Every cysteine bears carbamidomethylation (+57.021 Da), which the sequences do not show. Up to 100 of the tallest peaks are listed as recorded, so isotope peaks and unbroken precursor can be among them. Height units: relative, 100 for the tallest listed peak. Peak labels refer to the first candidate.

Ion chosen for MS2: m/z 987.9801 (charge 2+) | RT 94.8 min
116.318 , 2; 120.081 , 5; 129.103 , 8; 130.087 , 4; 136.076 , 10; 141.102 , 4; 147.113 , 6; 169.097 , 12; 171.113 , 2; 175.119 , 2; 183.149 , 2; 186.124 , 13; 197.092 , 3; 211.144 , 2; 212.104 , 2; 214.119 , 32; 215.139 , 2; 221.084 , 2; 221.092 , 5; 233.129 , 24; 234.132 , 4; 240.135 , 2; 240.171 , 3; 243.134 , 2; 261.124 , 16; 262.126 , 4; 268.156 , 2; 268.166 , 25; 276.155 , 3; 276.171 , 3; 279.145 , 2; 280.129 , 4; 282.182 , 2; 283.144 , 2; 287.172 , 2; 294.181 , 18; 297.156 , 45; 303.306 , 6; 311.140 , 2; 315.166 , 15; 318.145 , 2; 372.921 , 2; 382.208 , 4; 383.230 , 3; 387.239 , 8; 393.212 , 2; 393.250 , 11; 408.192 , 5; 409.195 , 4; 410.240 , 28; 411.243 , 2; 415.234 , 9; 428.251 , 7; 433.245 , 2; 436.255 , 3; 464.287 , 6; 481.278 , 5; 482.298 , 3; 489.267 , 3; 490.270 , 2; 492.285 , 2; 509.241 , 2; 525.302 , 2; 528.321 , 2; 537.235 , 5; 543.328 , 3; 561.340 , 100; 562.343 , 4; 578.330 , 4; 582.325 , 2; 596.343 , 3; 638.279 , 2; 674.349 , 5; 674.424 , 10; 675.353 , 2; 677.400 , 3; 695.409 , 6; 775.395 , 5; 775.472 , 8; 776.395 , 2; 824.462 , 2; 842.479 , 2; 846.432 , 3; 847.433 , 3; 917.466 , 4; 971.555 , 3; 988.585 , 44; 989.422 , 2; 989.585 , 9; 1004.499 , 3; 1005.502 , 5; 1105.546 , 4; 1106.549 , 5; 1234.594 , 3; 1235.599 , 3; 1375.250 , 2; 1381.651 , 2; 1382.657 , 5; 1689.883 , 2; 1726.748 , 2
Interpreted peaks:
120.081,F immonium
129.103,y1-H2O
130.087,y1-NH3
136.076,Y immonium
147.113,y1
221.092,b2
276.155,y2
489.267,y4
490.270,y4 isotope
674.349,y6
675.353,y6 isotope
775.395,y7
776.395,y7 isotope
846.432,y8
917.466,y9
1004.499,y10
1105.546,y11
1106.549,y11 isotope
1234.594,y12
1235.599,y12 isotope
1381.651,y13
Leading candidate: YGIPYFETSAATGQNVEK (0.90)
Mods: none
Chemical formula: C89H131N21O30
Calculated mass: 1973.9371 Da
Explained intensity: 13%
Cleavages seen: 12 of 17
Taxon: Mus musculus
Measured neutral mass: 1973.946 Da
Order taken from the database: Y1-G2, I3-Y5, G13-Q14, N15-V16

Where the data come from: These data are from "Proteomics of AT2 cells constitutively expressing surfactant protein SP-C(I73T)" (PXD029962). Sample: Mus musculus. Conditions of this sample: strain: C57BL/6J; material: isolated lung alveolar type 2 cells; genotype: wild type (WT/CreERT). Cleavage enzyme: trypsin. Setup: Q Exactive HF, HCD.